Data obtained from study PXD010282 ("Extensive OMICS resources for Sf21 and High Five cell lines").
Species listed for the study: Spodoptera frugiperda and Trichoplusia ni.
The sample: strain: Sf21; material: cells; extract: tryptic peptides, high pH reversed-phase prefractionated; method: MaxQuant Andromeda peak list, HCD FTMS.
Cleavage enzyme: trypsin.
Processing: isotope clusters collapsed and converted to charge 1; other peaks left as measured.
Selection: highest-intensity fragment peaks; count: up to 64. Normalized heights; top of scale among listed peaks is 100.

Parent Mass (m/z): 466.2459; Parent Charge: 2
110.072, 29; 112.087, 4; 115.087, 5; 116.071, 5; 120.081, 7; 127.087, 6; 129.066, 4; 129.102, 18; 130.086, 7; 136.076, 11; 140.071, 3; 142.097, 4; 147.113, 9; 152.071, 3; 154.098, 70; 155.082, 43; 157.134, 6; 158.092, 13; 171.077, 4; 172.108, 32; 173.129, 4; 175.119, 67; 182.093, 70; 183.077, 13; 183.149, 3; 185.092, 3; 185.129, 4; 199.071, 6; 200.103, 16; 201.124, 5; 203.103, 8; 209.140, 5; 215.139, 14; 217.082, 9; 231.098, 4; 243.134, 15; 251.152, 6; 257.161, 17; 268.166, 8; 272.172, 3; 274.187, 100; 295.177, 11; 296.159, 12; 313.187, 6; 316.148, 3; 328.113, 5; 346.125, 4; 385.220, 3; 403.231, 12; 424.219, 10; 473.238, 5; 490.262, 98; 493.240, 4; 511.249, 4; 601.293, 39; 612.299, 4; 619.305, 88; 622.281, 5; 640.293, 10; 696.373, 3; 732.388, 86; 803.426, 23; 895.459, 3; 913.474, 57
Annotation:
- 175.119: y1 +R
- 274.187: y2 +V
- 403.231: y3 +E
- 490.262: y4 +S
- 619.305: y5 +E
- 732.388: y6 +L
- 803.426: y7 +A
- 200.103: b2 +QA
- 313.187: b3 +L
- 158.092: y1-NH3
- 257.161: y2-NH3
- 385.220: y3-H2O
- 473.238: y4-NH3
- 601.293: y5-H2O
- 182.093: b2-H2O
- 183.077: b2-NH3
- 295.177: b3-H2O
- 296.159: b3-NH3
- 424.219: b4-H2O
- 511.249: b5-H2O
- 640.293: b6-H2O
- 172.108: a2
- 157.134: int(AL-CO)
- 185.129: int(AL)
- 199.071: int(ES-H2O)
- 215.139: int(LE-CO)
- 217.082: int(ES)
- 243.134: int(LE)
- 316.148: int(SEV)
- 328.113: int(ESE-H2O)
- 346.125: int(ESE)
- 112.087: Imm-R-NH3
Peptide candidates:
* QALESEVR | 0.99
Mods: none; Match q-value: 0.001; Stretches of unproven order: none